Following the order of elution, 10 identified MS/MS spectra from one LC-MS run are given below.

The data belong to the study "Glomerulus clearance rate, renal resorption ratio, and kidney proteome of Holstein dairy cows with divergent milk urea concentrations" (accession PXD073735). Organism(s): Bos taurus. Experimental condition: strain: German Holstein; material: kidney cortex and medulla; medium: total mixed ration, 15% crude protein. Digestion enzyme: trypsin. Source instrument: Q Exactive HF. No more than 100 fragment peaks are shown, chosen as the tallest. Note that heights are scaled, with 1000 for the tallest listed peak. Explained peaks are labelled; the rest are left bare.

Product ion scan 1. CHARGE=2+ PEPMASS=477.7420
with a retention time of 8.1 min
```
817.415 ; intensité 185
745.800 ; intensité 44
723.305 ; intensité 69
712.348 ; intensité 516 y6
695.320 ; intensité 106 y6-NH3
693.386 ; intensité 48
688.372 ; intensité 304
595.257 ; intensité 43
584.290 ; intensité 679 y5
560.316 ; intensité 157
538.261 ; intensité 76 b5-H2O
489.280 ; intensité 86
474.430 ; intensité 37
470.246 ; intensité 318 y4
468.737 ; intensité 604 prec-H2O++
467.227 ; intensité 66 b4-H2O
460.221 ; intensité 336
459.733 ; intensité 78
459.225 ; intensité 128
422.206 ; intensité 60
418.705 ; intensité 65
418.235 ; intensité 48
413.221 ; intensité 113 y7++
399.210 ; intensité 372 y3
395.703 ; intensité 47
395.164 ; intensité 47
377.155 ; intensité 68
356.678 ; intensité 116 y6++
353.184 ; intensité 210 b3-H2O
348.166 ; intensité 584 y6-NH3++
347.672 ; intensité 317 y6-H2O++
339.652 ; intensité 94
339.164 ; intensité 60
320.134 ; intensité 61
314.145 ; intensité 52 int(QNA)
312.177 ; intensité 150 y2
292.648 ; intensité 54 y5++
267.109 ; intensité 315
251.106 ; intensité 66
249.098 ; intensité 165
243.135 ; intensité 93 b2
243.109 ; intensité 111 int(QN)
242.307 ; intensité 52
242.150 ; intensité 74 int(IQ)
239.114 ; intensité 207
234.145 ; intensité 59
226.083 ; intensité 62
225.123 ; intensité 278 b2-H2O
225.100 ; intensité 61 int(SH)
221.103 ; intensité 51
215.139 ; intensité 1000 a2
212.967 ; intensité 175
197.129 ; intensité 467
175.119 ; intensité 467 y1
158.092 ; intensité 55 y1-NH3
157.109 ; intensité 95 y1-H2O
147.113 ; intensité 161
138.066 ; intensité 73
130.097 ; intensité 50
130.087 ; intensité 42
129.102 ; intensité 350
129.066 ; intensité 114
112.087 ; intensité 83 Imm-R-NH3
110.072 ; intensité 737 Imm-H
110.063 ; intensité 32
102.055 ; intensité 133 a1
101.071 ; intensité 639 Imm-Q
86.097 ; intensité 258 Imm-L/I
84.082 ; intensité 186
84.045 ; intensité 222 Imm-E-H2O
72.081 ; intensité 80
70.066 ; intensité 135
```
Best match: EIQNASHR
Match probability: 99%
Next best: none close
Monoisotopic mass: 953.4679 Da
Precursor error: +1.6 ppm
Organism: Bos taurus

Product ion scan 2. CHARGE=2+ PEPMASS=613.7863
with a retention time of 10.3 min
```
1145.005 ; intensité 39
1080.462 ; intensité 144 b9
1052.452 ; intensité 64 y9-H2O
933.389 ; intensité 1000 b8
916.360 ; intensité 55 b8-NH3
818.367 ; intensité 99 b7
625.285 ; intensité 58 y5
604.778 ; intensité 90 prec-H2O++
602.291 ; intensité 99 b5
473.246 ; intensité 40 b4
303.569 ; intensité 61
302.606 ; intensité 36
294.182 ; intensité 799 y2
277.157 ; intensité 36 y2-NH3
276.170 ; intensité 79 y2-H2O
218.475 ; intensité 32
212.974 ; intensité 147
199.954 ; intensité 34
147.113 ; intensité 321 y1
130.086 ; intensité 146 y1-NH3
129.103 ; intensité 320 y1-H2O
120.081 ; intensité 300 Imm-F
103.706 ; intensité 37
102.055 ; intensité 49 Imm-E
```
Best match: RSTQESEDFK
Match probability: 99%
Next best: none close
Monoisotopic mass: 1225.5575 Da
Precursor error: +0.5 ppm
Organism: Bos taurus

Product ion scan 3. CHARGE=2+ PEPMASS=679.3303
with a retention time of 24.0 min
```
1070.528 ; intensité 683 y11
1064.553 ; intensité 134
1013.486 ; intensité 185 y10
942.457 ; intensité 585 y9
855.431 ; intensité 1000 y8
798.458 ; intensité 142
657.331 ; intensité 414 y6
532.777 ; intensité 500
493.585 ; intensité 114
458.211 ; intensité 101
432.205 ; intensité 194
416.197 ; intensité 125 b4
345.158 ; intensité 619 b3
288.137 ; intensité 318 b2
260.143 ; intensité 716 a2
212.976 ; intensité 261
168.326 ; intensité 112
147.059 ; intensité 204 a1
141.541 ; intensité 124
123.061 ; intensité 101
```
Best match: C[+71.0371]LGASPTPGEAQR
Match probability: 90%
Next best: none close
Monoisotopic mass: 1356.6456 Da
Precursor error: +0.3 ppm
Organism: Bos taurus

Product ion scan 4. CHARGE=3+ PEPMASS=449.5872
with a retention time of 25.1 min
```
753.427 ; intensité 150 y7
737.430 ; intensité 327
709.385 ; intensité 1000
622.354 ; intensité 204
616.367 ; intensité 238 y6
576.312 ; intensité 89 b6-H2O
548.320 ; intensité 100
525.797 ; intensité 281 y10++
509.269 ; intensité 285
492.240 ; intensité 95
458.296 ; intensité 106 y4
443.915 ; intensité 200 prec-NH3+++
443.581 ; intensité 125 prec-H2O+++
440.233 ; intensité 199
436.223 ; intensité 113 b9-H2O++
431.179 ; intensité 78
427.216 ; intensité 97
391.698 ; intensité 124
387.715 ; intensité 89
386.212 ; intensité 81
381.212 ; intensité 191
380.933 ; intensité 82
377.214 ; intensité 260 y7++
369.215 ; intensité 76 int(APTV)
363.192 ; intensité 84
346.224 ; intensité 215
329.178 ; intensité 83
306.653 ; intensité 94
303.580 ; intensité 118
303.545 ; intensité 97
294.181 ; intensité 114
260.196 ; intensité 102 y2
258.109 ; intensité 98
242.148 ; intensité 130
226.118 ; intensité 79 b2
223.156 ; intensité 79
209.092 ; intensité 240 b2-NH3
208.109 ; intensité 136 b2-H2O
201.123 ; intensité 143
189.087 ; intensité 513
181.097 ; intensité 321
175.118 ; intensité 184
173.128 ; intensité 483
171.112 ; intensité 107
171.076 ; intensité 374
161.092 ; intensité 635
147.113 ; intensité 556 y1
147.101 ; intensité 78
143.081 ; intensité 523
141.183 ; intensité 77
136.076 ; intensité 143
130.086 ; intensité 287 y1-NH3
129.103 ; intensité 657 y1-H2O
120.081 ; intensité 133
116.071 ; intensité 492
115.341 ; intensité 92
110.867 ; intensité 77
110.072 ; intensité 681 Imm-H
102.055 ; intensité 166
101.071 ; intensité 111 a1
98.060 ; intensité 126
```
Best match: QPAPTVHSAPTIK
Match probability: 99%
Next best: none close
Monoisotopic mass: 1345.7354 Da
Precursor error: +3.2 ppm
Organism: Bos taurus
Likely interfering peptide: STSIQSFK (2+, m/z 449.24): b2 at 189.087 | y2 at 294.181 | y3 at 381.212 | y4 at 509.269 | y5 at 622.354 | y6 at 709.385

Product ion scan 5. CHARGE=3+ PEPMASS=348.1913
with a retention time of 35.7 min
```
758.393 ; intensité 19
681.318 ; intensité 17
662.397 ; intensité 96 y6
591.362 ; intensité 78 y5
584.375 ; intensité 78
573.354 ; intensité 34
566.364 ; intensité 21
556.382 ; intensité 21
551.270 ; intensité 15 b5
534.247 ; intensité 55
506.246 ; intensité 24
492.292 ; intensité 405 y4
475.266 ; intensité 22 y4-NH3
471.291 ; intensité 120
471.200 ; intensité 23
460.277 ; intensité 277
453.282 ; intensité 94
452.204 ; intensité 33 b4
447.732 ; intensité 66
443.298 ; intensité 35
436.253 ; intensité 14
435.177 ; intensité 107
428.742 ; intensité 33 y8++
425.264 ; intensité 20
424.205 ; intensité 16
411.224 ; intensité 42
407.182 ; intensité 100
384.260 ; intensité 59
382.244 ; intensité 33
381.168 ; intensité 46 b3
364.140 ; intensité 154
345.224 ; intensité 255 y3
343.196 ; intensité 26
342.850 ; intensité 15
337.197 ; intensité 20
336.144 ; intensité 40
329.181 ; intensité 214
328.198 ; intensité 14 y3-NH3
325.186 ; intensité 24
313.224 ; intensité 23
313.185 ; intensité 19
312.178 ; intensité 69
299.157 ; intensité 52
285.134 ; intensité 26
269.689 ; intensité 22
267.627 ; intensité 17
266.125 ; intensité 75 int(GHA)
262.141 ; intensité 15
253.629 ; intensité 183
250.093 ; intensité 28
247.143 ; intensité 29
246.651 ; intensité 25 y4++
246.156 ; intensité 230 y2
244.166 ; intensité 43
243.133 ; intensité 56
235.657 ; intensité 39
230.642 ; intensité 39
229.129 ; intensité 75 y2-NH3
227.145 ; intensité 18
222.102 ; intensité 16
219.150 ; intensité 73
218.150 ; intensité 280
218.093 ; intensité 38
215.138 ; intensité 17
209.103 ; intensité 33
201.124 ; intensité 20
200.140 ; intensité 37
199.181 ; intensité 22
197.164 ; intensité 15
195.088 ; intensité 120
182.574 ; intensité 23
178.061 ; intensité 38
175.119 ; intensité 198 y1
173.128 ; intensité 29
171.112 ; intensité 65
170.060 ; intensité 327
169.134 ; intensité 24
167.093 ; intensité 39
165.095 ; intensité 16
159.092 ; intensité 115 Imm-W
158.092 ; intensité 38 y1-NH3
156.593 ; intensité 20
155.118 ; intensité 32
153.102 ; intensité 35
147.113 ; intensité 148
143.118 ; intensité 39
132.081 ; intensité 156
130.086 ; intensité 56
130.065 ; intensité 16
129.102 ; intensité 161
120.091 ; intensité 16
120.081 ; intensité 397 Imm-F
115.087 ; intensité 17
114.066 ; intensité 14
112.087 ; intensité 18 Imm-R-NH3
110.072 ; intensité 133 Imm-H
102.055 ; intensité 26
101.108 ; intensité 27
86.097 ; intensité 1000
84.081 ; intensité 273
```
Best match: WGHAVFVAR
Match probability: 99%
Next best: none close
Monoisotopic mass: 1041.5508 Da
Precursor error: +1.2 ppm
Organism: Bos taurus
Likely interfering peptide: KLAASLLEAK (3+, m/z 348.55): y1 at 147.113 | y2 at 218.150 | b3 at 313.224 | b4 at 384.260 | y4 at 460.277 | b5 at 471.291 | b6 at 584.375

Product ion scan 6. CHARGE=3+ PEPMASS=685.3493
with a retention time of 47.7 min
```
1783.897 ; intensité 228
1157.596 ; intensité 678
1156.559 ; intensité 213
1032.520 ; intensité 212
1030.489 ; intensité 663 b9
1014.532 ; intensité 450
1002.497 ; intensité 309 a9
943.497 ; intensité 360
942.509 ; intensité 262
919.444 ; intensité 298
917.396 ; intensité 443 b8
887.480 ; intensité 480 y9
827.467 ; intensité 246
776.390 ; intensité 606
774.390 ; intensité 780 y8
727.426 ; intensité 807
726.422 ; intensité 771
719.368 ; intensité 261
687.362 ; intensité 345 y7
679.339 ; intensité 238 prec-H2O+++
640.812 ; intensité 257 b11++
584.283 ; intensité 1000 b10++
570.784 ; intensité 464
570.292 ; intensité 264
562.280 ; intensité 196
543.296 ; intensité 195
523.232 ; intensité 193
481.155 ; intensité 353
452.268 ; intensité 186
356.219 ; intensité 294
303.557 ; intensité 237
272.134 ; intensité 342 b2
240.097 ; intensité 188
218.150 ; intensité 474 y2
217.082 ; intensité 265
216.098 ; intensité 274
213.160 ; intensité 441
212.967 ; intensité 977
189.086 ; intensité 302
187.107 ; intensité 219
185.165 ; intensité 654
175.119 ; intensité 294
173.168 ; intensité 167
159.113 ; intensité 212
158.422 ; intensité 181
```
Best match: RDPFQESGLHLSPTAAEAK
Match probability: 90%
Next best: none close
Monoisotopic mass: 2053.0229 Da
Precursor error: +1.6 ppm

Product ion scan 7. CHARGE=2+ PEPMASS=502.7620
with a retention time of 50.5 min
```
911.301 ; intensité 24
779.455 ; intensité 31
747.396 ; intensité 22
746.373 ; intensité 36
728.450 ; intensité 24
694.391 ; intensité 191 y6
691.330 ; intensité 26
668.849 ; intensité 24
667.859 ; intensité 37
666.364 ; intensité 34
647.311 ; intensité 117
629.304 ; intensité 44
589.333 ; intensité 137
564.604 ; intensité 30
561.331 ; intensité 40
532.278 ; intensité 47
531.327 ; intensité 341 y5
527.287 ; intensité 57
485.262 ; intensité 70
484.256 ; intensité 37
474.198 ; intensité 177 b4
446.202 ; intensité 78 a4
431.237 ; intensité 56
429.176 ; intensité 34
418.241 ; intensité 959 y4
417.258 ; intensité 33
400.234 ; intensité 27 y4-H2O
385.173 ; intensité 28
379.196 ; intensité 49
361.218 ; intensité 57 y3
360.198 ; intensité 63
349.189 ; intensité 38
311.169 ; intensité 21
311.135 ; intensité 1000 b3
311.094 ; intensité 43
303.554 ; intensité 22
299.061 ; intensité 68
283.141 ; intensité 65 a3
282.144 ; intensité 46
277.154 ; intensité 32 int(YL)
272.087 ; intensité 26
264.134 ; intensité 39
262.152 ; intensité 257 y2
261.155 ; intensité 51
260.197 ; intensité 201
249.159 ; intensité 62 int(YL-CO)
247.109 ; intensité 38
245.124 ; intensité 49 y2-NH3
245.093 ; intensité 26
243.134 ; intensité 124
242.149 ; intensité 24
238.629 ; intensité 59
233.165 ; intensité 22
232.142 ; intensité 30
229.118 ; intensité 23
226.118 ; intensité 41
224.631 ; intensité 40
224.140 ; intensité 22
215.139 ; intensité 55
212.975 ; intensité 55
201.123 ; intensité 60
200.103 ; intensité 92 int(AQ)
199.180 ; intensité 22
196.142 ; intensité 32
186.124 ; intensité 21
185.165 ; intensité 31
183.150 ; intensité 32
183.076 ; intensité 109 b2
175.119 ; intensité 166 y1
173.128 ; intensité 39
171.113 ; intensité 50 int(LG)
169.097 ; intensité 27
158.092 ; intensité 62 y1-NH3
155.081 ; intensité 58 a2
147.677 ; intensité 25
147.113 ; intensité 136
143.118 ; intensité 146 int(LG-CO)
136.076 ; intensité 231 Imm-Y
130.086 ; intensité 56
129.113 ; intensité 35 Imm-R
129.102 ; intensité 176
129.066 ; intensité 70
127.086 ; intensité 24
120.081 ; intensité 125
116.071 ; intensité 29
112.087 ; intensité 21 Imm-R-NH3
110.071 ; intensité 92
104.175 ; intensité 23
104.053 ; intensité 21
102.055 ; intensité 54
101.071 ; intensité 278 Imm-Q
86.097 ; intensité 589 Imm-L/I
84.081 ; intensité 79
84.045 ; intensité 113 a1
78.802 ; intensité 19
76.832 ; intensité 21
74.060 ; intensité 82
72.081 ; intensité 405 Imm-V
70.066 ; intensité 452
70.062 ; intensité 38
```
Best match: [-17.0265]-QAQYLGVSR
Match probability: 99%
Next best: none close
Monoisotopic mass: 1003.5087 Da
Precursor error: +0.7 ppm
Organism: Bos taurus

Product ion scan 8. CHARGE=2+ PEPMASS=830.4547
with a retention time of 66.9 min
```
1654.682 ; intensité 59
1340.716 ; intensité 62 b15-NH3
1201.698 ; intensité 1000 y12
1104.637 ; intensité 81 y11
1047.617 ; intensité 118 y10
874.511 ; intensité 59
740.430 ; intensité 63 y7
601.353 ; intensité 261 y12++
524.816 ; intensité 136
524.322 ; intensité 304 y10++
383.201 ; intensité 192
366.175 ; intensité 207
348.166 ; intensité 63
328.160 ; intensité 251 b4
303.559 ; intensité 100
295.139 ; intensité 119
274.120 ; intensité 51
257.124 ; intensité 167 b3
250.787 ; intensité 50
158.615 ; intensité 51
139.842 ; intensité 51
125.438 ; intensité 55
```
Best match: AGQAMPGPPLGPILGQR
Match probability: 90%
Next best: none close
Monoisotopic mass: 1658.8926 Da
Precursor error: +1.3 ppm
Organism: Bos taurus

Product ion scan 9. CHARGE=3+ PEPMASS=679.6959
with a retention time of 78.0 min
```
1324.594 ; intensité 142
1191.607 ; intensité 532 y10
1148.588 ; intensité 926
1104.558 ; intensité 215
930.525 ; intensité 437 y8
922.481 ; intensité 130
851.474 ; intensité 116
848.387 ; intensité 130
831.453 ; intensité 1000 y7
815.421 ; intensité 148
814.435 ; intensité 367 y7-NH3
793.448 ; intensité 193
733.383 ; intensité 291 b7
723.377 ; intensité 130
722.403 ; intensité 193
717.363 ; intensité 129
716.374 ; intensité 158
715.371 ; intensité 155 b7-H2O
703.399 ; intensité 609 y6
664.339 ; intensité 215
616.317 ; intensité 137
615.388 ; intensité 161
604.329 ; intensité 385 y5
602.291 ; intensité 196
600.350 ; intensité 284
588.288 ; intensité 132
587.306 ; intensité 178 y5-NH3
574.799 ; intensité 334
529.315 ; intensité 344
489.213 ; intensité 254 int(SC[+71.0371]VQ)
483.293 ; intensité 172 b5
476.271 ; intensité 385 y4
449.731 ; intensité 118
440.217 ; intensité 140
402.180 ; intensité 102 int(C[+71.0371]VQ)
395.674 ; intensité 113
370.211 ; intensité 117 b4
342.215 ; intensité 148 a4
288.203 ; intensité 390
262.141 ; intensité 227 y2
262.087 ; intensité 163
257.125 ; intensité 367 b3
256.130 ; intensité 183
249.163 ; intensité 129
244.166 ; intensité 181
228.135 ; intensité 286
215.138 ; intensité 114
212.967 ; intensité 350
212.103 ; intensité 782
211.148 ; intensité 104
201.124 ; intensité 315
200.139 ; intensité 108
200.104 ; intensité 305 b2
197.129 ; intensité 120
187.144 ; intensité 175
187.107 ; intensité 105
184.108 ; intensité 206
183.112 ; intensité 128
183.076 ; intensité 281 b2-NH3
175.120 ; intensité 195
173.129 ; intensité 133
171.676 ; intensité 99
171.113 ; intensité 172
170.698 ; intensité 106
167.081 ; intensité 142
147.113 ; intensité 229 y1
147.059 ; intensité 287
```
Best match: AQGLISYISC[+71.0371]VQVQTLDK
Match probability: 99%
Next best: none close
Monoisotopic mass: 2036.0612 Da
Precursor error: +2.3 ppm

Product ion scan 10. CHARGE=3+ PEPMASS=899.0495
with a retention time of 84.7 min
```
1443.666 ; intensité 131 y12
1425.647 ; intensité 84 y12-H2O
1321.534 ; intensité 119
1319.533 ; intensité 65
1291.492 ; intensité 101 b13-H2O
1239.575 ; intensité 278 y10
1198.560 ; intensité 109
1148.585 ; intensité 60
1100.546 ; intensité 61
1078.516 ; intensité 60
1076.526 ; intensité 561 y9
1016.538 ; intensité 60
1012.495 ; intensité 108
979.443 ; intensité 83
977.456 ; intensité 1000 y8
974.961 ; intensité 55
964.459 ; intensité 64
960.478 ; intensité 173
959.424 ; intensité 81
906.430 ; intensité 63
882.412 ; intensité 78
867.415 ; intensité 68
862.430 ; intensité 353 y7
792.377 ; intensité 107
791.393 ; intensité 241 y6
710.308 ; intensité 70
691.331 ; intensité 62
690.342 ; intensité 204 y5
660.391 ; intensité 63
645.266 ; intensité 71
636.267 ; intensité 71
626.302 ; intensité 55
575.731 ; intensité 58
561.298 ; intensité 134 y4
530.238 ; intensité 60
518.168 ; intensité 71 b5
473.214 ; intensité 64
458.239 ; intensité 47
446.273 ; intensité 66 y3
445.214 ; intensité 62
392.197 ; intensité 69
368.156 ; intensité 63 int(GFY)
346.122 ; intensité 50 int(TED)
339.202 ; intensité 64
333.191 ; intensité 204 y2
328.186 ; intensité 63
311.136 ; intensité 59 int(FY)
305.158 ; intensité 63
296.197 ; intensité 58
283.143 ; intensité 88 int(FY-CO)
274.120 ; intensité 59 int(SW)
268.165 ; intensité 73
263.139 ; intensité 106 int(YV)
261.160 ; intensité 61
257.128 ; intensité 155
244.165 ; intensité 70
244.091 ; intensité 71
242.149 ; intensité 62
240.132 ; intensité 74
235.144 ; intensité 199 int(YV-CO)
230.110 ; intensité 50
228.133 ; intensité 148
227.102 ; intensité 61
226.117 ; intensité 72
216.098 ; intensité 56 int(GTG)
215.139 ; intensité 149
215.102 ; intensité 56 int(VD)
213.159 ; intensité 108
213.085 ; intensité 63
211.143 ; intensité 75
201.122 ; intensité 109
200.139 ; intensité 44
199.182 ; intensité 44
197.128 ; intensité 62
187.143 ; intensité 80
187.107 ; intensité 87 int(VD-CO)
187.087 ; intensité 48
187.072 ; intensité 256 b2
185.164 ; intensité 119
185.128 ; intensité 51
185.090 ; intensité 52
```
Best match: GEEDSWDFGTGAGFYVDATEDLWK
Match probability: 99%
Next best: none close
Monoisotopic mass: 2694.1398 Da
Precursor error: -4.9 ppm
Organism: Bos taurus